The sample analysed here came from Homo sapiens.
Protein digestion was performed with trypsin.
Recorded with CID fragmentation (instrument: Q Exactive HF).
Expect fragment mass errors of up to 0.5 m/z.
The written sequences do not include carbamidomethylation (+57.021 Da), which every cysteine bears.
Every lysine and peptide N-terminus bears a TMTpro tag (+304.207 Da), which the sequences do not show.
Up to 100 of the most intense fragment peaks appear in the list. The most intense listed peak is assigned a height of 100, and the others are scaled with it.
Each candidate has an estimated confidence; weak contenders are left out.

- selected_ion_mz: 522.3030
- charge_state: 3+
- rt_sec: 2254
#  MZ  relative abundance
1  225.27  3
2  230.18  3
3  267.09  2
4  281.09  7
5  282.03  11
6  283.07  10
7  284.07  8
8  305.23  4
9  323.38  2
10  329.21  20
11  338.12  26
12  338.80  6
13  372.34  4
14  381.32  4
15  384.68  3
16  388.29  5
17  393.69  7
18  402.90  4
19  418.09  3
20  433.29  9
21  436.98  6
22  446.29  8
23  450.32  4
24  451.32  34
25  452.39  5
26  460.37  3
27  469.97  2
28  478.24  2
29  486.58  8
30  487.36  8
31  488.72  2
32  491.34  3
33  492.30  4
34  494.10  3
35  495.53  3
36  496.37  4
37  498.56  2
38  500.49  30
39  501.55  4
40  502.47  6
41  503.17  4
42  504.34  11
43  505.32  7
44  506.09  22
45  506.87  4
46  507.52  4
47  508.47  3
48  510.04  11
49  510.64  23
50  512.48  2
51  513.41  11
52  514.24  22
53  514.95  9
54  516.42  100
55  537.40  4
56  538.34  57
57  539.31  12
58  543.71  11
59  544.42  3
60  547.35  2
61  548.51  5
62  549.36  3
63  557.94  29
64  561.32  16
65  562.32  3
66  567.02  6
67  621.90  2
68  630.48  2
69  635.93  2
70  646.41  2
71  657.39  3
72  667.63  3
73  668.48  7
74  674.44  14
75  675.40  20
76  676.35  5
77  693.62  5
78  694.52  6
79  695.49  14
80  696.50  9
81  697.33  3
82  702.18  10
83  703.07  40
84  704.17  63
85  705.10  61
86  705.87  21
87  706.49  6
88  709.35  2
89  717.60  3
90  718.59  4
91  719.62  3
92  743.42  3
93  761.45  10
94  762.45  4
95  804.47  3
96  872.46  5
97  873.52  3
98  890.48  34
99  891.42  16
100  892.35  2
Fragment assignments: parent-H2O(3+) 516.42, y2 538.34, y1 451.32, b5 890.48, b7(2+) or y7-H2O(2+) 557.94, b6(2+) 514.24, y3 675.40, b2 561.32, b3 674.44, y2 M+1 539.31, b4 761.45, b1 433.29, y1 M+1 452.39, y3 M+1 676.35, b4 M+1 762.45, b2 M+1 562.32, y4 804.47, a3 646.41
Leading candidate: QQLSEHSK (confident, 99%)
Elemental formula: C55[13C]14H115N15[15N]4O21 | Backbone bonds with an ion: 7 of 7 | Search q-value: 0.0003 | Protein match: Tight junction protein 2 (TJP2, Q9UDY2) | Protein positions: 1168-1175 | Species: Homo sapiens | Measured neutral mass: 1563.887 Da